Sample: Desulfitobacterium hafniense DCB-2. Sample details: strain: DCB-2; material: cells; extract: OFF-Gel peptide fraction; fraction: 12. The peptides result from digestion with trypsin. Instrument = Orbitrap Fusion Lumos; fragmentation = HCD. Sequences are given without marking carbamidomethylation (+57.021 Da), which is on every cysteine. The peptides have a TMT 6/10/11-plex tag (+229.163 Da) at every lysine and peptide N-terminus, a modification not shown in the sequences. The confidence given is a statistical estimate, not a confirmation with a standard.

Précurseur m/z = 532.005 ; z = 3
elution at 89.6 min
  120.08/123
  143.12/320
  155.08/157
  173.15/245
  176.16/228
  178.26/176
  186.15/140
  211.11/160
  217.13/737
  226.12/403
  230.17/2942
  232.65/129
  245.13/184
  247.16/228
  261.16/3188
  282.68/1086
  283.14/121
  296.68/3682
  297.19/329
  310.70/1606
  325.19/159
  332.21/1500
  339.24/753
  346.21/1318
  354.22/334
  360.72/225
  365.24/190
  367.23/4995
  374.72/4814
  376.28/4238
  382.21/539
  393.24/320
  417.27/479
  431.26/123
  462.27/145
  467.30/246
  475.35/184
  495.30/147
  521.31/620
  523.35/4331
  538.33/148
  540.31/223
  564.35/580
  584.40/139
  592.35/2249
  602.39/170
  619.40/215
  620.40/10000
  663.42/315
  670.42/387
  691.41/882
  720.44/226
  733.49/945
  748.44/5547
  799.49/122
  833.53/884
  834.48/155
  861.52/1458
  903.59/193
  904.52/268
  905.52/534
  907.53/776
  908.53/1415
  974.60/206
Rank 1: HPGAVGILPFK - 99%
Modifications: only the fixed ones; Calculated monoisotopic mass: 1592.9808 Da; Cleavages seen: 10 of 10; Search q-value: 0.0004; Source protein: NUDIX hydrolase (Dhaf_3464, B8FQ21); Taxon: Desulfitobacterium hafniense; Measured neutral mass: 1592.993 Da
Annotated peaks:
  120.08/123 [imm. F]
  143.12/320 [n/a]
  155.08/157 [internal-PG]
  173.15/245 [n/a]
  176.16/228 [n/a]
  178.26/176 [n/a]
  186.15/140 [n/a]
  211.11/160 [n/a]
  217.13/737 [internal-PF-CO]
  226.12/403 [internal-PGA]
  230.17/2942 [cleaved tag]
  232.65/129 [b(2)²⁺]
  245.13/184 [internal-PF]
  247.16/228 [n/a]
  261.16/3188 [b(3)²⁺]
  282.68/1086 [n/a]
  283.14/121 [n/a]
  296.68/3682 [b(4)²⁺]
  297.19/329 [n/a]
  310.70/1606 [y(3)²⁺]
  325.19/159 [internal-PGAV]
  332.21/1500 [n/a]
  339.24/753 [a(1)]
  346.21/1318 [b(5)²⁺]
  354.22/334 [n/a]
  360.72/225 [n/a]
  365.24/190 [n/a]
  367.23/4995 [b(1)]
  374.72/4814 [b(6)²⁺]
  376.28/4238 [y(1)]
  382.21/539 [internal-PGAVG]
  393.24/320 [n/a]
  417.27/479 [n/a]
  431.26/123 [b(7)²⁺]
  462.27/145 [n/a]
  467.30/246 [n/a]
  475.35/184 [n/a]
  495.30/147 [internal-PGAVGI]
  521.31/620 [b(3)]
  523.35/4331 [y(2)]
  538.33/148 [n/a]
  540.31/223 [n/a]
  564.35/580 [a(4)]
  584.40/139 [n/a]
  592.35/2249 [b(4)]
  602.39/170 [y(3)-H2O]
  619.40/215 [n/a]
  620.40/10000 [y(3)]
  663.42/315 [a(5)]
  670.42/387 [n/a]
  691.41/882 [b(5)]
  720.44/226 [a(6)]
  733.49/945 [y(4)]
  748.44/5547 [b(6)]
  799.49/122 [n/a]
  833.53/884 [a(7)]
  834.48/155 [n/a]
  861.52/1458 [b(7)]
  903.59/193 [y(6)]
  904.52/268 [n/a]
  905.52/534 [n/a]
  907.53/776 [n/a]
  908.53/1415 [n/a]
  974.60/206 [b(8)]